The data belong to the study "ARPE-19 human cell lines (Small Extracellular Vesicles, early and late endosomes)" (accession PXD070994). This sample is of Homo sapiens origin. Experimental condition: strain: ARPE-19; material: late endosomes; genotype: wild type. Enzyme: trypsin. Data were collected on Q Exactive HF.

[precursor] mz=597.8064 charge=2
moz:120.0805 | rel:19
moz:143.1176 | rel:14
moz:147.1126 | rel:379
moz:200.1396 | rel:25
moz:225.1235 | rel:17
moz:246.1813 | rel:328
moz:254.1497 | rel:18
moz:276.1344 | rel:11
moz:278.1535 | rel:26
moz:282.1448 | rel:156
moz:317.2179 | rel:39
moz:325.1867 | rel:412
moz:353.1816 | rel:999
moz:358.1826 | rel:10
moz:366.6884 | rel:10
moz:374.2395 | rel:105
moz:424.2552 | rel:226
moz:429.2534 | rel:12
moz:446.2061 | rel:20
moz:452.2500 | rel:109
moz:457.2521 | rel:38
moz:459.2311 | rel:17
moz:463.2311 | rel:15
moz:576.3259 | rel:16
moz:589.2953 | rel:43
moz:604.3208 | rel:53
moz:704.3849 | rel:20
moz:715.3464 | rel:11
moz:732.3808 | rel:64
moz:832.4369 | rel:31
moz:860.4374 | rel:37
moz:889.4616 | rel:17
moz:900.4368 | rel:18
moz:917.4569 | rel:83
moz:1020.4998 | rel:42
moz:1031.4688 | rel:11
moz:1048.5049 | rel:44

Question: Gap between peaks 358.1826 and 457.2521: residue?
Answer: Observed 99.0695, residue mass 99.0684, matched to valine (V).

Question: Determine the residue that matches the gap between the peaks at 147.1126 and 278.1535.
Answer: That is a gap of 131.0409, so it matches methionine (M) (residue mass 131.0405).

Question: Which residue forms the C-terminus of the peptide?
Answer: Lysine (K).

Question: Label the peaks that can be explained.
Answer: 147.1126 [y1] | 917.4569 [b8] | 732.3808 [b6] | 604.3208 [b5] | 1048.5049 [b9] | 589.2953 [p-NH3(2+)] | 1020.4998 [y9-H2O] | 457.2521 [b4] | 860.4374 [b7] | 832.4369 [a7] | 278.1535 [y2] | 446.2061 [y4-NH3] | 704.3849 [a6] | 120.0805 [F immonium] | 900.4368 [b8-NH3] | 459.2311 [b8(2+)] | 889.4616 [a8] | 576.3259 [a5] | 463.2311 [y4] | 429.2534 [a4] | 715.3464 [b6-NH3] | 1031.4688 [b9-NH3] | 366.6884 [b6(2+)] | 358.1826 [b3]

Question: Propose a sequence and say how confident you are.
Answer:
1. RNSVFQQGMK | 99%

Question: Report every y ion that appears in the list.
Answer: y1, y2 and y4.

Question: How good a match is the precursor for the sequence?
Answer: Theory gives m/z 597.8060; the error is then +0.6 ppm.